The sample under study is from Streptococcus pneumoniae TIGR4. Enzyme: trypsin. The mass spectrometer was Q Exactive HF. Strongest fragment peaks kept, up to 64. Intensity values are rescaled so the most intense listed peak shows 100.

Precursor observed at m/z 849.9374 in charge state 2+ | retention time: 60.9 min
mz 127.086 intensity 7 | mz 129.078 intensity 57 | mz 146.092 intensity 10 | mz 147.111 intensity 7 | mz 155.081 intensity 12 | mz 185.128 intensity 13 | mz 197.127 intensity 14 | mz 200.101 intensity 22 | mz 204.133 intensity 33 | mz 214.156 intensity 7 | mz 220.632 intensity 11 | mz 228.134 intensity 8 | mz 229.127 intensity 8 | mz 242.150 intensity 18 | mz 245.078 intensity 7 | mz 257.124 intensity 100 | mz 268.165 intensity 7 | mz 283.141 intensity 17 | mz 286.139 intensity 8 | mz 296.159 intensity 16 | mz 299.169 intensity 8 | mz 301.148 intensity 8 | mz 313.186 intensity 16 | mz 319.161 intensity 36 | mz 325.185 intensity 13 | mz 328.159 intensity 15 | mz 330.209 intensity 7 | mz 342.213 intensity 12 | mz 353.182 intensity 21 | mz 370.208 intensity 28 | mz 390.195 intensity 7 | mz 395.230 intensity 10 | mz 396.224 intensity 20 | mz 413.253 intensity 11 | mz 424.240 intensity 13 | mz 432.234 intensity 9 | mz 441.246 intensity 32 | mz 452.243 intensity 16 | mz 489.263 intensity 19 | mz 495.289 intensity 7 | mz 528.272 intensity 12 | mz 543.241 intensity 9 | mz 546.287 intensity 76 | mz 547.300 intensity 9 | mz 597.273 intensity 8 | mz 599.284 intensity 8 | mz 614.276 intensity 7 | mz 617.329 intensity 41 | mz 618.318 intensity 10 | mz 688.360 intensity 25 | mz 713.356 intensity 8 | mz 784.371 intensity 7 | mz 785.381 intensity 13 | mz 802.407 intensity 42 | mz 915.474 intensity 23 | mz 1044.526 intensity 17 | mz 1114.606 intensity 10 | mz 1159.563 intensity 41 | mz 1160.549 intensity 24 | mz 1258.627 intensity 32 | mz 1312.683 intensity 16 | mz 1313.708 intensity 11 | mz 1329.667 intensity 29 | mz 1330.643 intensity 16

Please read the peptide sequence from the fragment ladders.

The precursor's neutral mass is 1697.860 Da, given m/z 849.9374 and charge 2+.

The y series goes from the C-terminus, and its starting value is water plus a proton (19.018):
y1 147.111: +128.093 = K
y2 204.133: +57.022 = G
y3 319.161: +115.028 = D
y5 489.263: +170.102 = a gap (could be A + V, or G + L/I, in either order)
y6 546.287: +57.024 = G
y7 617.329: +71.042 = A
y8 688.360: +71.031 = A
y9 802.407: +114.047 = N
y10 915.474: +113.067 = L/I
y11 1044.526: +129.052 = E
y12 1159.563: +115.037 = D
y13 1258.627: +99.064 = V
y14 1329.667: +71.040 = A
From the final y ion to the full peptide (MH+): 369.20 = an unresolved gap

b ladder (N-terminus first), start = proton (1.007):
b ion 257.124: +256.117 = a gap consistent with Q + Q
b ion 370.208: +113.084 = L/I
b ion 441.246: +71.038 = A
b ion 784.371: +343.125 = an unresolved gap

That gives {256.117}LAVDELNAAG{170.102}DGK; these steps do not settle the rest. Mass does not tell L from I, so L stands for either.

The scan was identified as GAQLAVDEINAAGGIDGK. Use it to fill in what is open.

256.117 = GAQ (calculated 256.117)
170.102 = GI (calculated 170.106)
The peptide's calculated mass is 1697.858 Da.

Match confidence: near certain
Fragment matches: {"147.111": "y1", "204.133": "y2", "319.161": "y3", "489.263": "y5", "546.287": "y6", "617.329": "y7", "688.360": "y8", "802.407": "y9", "915.474": "y10", "1044.526": "y11", "1159.563": "y12", "1258.627": "y13", "1329.667": "y14", "257.124": "b3", "370.208": "b4", "441.246": "b5", "784.371": "b8", "301.148": "y3-H2O", "528.272": "y6-H2O", "785.381": "y9-NH3", "713.356": "y15-NH3²⁺", "353.182": "b4-NH3", "229.127": "a3", "342.213": "a4", "413.253": "a5", "185.128": "internal LA", "200.101": "internal AQ", "214.156": "internal QL-CO", "228.134": "internal IN", "242.150": "internal QL", "245.078": "internal DE", "286.139": "internal AVD", "299.169": "internal INA", "313.186": "internal AQL"}